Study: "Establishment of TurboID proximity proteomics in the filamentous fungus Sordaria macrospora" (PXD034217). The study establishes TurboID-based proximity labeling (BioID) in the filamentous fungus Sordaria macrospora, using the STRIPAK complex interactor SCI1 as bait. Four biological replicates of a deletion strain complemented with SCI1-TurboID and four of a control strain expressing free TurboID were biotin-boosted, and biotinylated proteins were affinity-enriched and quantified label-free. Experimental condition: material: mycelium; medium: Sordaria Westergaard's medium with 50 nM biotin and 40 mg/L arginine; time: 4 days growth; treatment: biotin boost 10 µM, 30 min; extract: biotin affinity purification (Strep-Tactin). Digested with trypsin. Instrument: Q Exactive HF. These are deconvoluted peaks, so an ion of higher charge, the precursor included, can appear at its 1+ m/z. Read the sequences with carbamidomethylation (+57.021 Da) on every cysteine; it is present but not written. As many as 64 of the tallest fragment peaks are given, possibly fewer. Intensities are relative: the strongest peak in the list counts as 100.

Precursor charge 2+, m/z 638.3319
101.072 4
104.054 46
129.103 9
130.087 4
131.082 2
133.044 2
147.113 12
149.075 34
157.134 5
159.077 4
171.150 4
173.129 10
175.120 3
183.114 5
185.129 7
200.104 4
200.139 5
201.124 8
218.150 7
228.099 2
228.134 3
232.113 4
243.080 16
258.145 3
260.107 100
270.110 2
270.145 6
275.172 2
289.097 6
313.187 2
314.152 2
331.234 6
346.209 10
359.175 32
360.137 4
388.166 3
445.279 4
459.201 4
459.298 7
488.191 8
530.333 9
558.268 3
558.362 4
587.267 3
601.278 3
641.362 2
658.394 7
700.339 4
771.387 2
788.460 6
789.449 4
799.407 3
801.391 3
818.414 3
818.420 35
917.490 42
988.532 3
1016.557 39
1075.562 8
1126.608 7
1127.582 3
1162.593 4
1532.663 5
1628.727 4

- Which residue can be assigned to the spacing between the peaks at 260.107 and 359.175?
  Between the peaks lies a gap of 99.068, matching valine (V), for which the residue mass is 99.068.

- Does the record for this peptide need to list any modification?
  None.

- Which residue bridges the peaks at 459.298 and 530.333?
  The spacing of 71.035 matches alanine (A), whose residue mass is 71.037.

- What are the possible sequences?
  - MQVVCQAQLAK	99%

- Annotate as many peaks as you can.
  m/z 101.07: Imm-Q
m/z 104.05: Imm-M
m/z 129.10: y1-18
m/z 130.09: y1-17
m/z 133.04: Imm-C(cam)
m/z 147.11: y1
m/z 157.13: internal-LA-28
m/z 185.13: internal-LA
m/z 200.10: internal-QA
m/z 200.14: y2-18
m/z 201.12: y2-17
m/z 218.15: y2
m/z 228.13: internal-QV
m/z 232.11: a2
m/z 243.08: b2-17
m/z 260.11: b2
m/z 289.10: internal-CQ
m/z 313.19: internal-AQL
m/z 331.23: y3
m/z 359.18: b3
m/z 360.14: internal-CQA
m/z 388.17: internal-VCQ
m/z 459.20: internal-VCQA
m/z 459.30: y4
m/z 488.19: internal-CQAQ
m/z 530.33: y5
m/z 641.36: y6-17
m/z 658.39: y6
m/z 801.39: y7-17
m/z 818.42: y7
m/z 917.49: y8
m/z 1016.56: y9
m/z 1127.58: y10-17

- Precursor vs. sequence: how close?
  The error is +1.4 ppm, given a calculated m/z of 638.3310.